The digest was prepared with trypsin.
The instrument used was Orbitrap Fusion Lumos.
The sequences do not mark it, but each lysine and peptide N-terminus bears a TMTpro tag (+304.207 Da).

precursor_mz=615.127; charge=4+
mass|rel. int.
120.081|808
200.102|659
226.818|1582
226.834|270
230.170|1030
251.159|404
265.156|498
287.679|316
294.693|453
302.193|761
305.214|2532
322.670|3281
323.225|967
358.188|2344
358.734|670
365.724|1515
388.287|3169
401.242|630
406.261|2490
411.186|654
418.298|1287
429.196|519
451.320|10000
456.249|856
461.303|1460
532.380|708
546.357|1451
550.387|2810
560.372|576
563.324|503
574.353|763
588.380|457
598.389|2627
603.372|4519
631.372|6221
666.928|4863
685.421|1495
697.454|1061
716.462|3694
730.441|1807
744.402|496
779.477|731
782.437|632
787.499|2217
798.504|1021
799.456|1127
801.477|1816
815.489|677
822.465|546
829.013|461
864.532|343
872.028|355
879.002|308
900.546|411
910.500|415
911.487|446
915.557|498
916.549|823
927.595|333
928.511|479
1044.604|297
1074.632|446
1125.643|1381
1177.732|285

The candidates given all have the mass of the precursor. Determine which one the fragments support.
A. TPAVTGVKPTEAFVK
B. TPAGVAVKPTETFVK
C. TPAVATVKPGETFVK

B fits best. Matches (b and y ions) = 5 for A, 16 for B and 6 for C.

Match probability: 0.99
Labelled peaks:
451.32 y1
550.39 y2
697.45 y3
798.50 y4
1125.64 y7
563.32 y7++
779.48 y8++
829.01 y9++
864.53 y10++
406.26 b1
574.35 b3
631.37 b4
730.44 b5
801.48 b6
900.55 b7
666.93 b8++
532.38 y2-H2O
546.36 a3
429.20 internal PTET
120.08 F immonium
305.21 cleaved tag